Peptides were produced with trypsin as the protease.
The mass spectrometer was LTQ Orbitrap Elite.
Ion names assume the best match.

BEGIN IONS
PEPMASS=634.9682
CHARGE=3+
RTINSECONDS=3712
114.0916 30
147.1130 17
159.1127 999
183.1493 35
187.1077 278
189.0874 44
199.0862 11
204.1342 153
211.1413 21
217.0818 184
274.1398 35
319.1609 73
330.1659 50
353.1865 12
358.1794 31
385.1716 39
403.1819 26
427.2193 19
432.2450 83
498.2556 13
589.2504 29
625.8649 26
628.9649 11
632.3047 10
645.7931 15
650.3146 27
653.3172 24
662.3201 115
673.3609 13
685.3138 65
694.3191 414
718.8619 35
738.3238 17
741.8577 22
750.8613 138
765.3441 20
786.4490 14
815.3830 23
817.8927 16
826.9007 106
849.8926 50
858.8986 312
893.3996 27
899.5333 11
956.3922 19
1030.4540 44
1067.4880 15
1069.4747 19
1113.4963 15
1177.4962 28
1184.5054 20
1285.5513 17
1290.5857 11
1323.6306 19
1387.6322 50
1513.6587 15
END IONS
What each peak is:
  147.1130 y1
  189.0874 y3++
  1290.5857 y10
  645.7931 y10++
  1387.6322 y11
  694.3191 y11++
  750.8613 y12++
  403.1819 b4
  1323.6306 y11-CH4SO
  662.3201 y11-CH4SO++
  685.3138 y11-H2O++
  718.8619 y12-CH4SO++
  741.8577 y12-H2O++
  385.1716 b4-H2O
  498.2556 b5-H2O
  187.1077 a2
  274.1398 a3
  628.9649 precursor-H2O+++
Matches:
* VDSTIPFEFMM[Oxidation]LVN[Deamidated]DK (25%)
* VDSTIPFEFM[Oxidation]MLVN[Deamidated]DK (25%)
The doubt is over which residue is modified.